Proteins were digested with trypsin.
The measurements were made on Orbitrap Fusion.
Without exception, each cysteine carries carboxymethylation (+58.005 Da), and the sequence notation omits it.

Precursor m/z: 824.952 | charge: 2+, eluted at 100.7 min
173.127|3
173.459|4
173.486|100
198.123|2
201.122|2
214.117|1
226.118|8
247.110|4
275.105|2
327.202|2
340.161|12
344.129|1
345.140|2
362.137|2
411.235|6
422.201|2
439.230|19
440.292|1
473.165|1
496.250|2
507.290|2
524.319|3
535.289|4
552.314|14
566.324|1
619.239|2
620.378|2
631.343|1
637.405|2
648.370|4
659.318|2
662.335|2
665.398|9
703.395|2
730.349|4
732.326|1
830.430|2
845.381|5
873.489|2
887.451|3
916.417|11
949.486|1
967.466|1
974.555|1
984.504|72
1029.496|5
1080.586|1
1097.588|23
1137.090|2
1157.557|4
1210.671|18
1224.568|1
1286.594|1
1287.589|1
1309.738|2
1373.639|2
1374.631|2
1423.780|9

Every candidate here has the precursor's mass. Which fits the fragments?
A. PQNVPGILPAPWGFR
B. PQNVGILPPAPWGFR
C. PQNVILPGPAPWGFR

Choice C, PQNVILPGPAPWGFR.

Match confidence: confident, 99%
Matched peaks: 198.123 [a2], 214.117 [int NV], 226.118 [b2], 327.202 [int NVI], 340.161 [b3], 411.235 [a4], 422.201 [b4-NH3], 439.230 [b4], 524.319 [a5], 535.289 [b5-NH3], 552.314 [b5], 637.405 [a6], 648.370 [b6-NH3], 662.335 [y5], 665.398 [b6], 830.430 [y7], 887.451 [y8], 984.504 [y9], 1097.588 [y10], 1210.671 [y11], 1309.738 [y12], 1423.780 [y13]